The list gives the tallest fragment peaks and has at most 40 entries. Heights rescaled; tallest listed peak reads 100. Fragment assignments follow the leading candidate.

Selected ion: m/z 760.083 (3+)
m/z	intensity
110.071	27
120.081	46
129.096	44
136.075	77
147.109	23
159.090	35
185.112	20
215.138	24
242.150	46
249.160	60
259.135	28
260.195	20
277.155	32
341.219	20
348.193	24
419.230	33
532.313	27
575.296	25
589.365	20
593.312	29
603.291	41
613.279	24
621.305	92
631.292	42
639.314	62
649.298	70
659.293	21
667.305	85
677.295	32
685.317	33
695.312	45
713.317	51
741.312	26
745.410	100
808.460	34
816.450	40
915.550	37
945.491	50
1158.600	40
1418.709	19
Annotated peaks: 260.195 -> y_2 +IK, 745.410 -> y_7, 816.450 -> y_8 +A, 945.491 -> y_9 +E, 1158.600 -> y_12 +GGV, 277.155 -> b_2 +YL, 348.193 -> b_3 +A, 419.230 -> b_4 +A, 808.460 -> b_7 +YLL, 249.160 -> a_2, 136.075 -> Imm-Y
Proposed peptides:
1) YLAAYLLIAQGGVEAPSATEIK [90%]
Share of listed intensity explained: 32%
Measured neutral mass: 2277.227 Da
Residues whose order the peaks leave open: Y1-L2, Y5-L7, I8-Q10, G11-V13, P16-E20, I21-K22

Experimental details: Digest: trypsin.